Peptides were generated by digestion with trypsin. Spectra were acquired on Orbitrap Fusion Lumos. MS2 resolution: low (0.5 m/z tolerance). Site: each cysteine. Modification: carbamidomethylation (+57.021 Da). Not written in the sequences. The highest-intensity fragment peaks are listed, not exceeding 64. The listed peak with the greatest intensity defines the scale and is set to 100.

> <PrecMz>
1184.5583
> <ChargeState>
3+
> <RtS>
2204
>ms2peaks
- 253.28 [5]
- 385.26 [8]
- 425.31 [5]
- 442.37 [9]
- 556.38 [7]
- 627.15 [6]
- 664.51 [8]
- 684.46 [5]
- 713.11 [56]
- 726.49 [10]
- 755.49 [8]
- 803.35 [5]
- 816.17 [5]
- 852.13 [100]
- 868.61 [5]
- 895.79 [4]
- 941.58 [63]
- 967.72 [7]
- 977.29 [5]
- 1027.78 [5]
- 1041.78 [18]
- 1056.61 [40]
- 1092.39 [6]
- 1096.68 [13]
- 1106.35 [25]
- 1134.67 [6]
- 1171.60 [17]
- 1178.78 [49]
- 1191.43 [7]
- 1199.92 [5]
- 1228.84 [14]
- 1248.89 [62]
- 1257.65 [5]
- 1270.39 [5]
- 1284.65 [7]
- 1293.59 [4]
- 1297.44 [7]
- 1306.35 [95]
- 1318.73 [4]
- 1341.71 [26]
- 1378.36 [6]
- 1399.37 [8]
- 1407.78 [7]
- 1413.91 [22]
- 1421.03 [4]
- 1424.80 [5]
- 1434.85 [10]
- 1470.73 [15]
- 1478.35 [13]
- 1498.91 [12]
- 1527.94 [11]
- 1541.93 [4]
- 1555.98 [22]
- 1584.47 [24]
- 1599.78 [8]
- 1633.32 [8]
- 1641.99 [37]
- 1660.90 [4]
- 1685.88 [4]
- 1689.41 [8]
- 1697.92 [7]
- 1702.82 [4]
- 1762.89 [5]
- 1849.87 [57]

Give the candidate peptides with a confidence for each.
IRDLVEAAVERGDYDSYEEGLDDWAQNPLGR
Probability correct: 99%

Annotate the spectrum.
253.28 (b2-NH3), 385.26 (b3), 425.31 (y4-NH3), 442.37 (y4), 556.38 (y5), 627.15 (b11++), 684.46 (y6), 713.11 (b13++), 726.49 (b6), 755.49 (y7), 852.13 (b15++), 868.61 (b8), 941.58 (y8), 967.72 (b9), 977.29 (b17++), 1041.78 (b18++), 1056.61 (y9), 1096.68 (b10), 1106.35 (b19++), 1134.67 (b20++), 1171.60 (y10), 1178.78 (p-H2O+++), 1191.43 (b21++), 1228.84 (y21++), 1248.89 (b22++), 1306.35 (b23++), 1341.71 (y12), 1378.36 (y24++), 1399.37 (b24++), 1407.78 (b13-NH3), 1413.91 (y25++), 1424.80 (b13), 1434.85 (b25++), 1470.73 (y13), 1478.35 (y26++), 1498.91 (b26++), 1527.94 (y27++), 1555.98 (b27++), 1584.47 (y28++), 1599.78 (y14), 1641.99 (y29++), 1660.90 (b29++), 1685.88 (b15-NH3), 1689.41 (b30++), 1702.82 (b15), 1762.89 (y15), 1849.87 (y16)

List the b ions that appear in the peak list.
b3, b6, b8, b9, b10, b11, b13, b15, b17, b18, b19, b20, b21, b22, b23, b24, b25, b26, b27, b29 and b30.